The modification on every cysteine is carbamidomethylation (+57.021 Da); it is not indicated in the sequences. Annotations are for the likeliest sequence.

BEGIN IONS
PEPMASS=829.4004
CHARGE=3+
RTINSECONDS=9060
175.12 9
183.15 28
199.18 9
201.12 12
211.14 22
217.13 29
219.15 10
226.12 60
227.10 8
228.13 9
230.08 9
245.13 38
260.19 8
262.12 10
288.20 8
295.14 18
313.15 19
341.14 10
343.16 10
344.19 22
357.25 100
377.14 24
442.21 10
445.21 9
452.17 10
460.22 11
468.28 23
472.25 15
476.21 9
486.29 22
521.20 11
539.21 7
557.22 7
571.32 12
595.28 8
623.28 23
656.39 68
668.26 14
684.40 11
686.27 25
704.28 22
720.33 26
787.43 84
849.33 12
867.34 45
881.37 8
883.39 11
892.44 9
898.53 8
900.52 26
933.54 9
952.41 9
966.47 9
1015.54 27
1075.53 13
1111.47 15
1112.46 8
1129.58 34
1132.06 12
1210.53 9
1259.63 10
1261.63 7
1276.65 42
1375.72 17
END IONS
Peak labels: y2 at 260.19 | y3 at 357.25 | y4 at 486.29 | y6 at 656.39 | y7 at 787.43 | y8 at 900.52 | y9 at 1015.54 | y10 at 1129.58 | y11 at 1276.65 | y12 at 1375.72 | b5 at 557.22 | b6 at 704.28 | b7 at 867.34 | b9 at 1111.47 | b10 at 1210.53 | y4-H2O at 468.28 | y11-NH3 at 1259.63 | b4-H2O at 452.17 | b5-H2O at 539.21 | b6-H2O at 686.27 | b7-H2O at 849.33 | int. PI-CO at 183.15 | int. PI at 211.14 | int. PF-CO at 217.13 | int. PQ at 226.12 | int. EP at 227.10 | int. ND at 230.08 | int. PF at 245.13 | int. FN at 262.12 | int. PQS-H2O at 295.14 | int. PQS at 313.15 | int. DPQ at 341.14 | int. NDI at 343.16 | int. PFV at 344.19 | int. FND at 377.14 | int. PQSF at 460.22 | int. VFND at 476.21 | int. PQSFY at 623.28 | int. PQSFYP at 720.33
Proposed peptides:
* EDPQSFYPFVFNDIMGLEPIK (confident)
Calculated mass: 2485.1875 Da | Matched intensity: 80% | Observed mass: 2485.179 Da | Residues the ladder does not order: E1-S5, P8-F9, G16-L17, I20-K21

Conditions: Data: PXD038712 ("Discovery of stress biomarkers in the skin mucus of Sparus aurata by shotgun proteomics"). In terms of species, the sample is from Sparus aurata. Recorded for this sample: material: skin mucus; treatment: hypoxia. The digestion used trypsin. The instrument in this experiment was Q Exactive.